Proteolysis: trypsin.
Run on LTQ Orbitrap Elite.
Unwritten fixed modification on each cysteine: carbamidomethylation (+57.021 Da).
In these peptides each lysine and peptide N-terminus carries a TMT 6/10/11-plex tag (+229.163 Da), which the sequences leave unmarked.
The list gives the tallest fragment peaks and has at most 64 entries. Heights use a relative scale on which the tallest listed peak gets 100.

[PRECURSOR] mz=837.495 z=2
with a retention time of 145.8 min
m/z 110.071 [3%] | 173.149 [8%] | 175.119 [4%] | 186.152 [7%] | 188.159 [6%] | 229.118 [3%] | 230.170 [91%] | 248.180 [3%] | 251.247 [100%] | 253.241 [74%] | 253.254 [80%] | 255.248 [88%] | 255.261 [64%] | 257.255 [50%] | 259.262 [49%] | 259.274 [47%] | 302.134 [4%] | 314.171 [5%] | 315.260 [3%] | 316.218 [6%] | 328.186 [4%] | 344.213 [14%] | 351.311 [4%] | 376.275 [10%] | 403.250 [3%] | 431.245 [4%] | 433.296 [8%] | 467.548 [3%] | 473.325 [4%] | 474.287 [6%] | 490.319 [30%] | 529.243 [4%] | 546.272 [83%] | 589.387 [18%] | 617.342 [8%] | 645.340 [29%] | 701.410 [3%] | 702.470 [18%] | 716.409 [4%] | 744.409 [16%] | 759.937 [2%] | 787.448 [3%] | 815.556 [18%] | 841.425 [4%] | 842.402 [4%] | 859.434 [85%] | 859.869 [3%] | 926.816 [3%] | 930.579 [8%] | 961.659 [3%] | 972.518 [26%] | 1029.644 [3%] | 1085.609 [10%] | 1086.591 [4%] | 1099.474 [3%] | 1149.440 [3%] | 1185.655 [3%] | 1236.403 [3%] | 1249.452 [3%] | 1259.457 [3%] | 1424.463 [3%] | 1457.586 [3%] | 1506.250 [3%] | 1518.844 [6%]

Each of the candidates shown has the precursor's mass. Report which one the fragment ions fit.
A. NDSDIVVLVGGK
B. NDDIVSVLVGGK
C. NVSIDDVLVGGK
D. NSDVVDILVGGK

Choose D, NSDVVDILVGGK.

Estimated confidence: 0.99
Peak assignments:
whole tag: 230.17
int SDV: 302.13
int DVV: 314.17
a1: 316.22
int VDI: 328.19
b1: 344.21
y1: 376.28
a2: 403.25
b2: 431.25
y2: 433.30
y3: 490.32
b3-NH3: 529.24
b3: 546.27
y4: 589.39
a4: 617.34
b4: 645.34
y5: 702.47
a5: 716.41
b5: 744.41
y6: 815.56
b6-H2O: 841.43
b6-NH3: 842.40
b6: 859.43
y7: 930.58
b7: 972.52
y8: 1029.64
b8: 1085.61